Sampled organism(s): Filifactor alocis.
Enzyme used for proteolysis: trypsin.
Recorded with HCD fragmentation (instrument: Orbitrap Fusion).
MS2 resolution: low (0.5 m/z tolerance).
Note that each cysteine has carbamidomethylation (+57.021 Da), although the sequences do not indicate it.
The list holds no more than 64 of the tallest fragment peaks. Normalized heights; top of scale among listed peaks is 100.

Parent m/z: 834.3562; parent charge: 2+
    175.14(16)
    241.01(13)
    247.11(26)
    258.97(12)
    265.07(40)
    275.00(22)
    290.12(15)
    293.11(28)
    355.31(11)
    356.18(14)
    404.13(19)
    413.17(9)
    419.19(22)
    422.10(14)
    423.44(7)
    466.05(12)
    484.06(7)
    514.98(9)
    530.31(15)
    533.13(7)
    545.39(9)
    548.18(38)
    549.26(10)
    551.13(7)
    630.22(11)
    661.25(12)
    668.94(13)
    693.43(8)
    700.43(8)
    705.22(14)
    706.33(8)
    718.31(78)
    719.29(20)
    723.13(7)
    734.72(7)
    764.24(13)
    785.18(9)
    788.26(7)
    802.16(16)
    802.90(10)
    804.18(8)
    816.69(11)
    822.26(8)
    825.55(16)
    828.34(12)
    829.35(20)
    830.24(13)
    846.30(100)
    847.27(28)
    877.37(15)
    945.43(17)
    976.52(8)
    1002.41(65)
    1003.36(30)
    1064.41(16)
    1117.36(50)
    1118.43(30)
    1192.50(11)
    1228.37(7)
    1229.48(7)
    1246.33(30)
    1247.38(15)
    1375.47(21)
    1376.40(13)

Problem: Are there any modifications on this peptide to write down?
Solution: Negative.

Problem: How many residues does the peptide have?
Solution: Number of residues: 14.

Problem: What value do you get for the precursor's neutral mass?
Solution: 1666.698 Da, where the mass equals 2 times (m/z − 1.00728).

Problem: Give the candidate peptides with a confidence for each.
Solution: EYEEDGVQGLEEDR (99%)

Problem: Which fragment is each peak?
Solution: {"846.30": "y7", "718.31": "y6", "1002.41": "y9", "1117.36": "y10", "265.07": "a2", "548.18": "y4", "1003.36": "y9 13C", "1118.43": "y10 13C", "293.11": "b2", "847.27": "y7 13C", "419.19": "y3", "275.00": "b2-H2O", "1375.47": "y12", "719.29": "y6 13C", "829.35": "y7-NH3", "404.13": "b3-H2O", "945.43": "y8", "825.55": "p-H2O²⁺", "175.14": "y1", "290.12": "y2", "422.10": "b3", "705.22": "b6-H2O", "830.24": "y7-NH3 13C", "1376.40": "y12 13C", "661.25": "y5", "828.34": "y7-H2O", "549.26": "y4 13C", "706.33": "b6-H2O 13C", "822.26": "b7", "804.18": "b7-H2O", "700.43": "y6-H2O", "551.13": "b4", "723.13": "b6", "1229.48": "y11-NH3", "1228.37": "y11-H2O", "533.13": "b4-H2O"}

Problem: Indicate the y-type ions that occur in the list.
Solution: y1, y2, y3, y4, y5, y6, y7, y8, y9, y10 and y12.

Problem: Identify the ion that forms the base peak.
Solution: The signal at m/z 846.30 corresponds to y7, namely the last 7 residues (QGLEEDR), charge 1+.

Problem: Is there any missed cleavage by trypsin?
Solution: Missed sites: 0.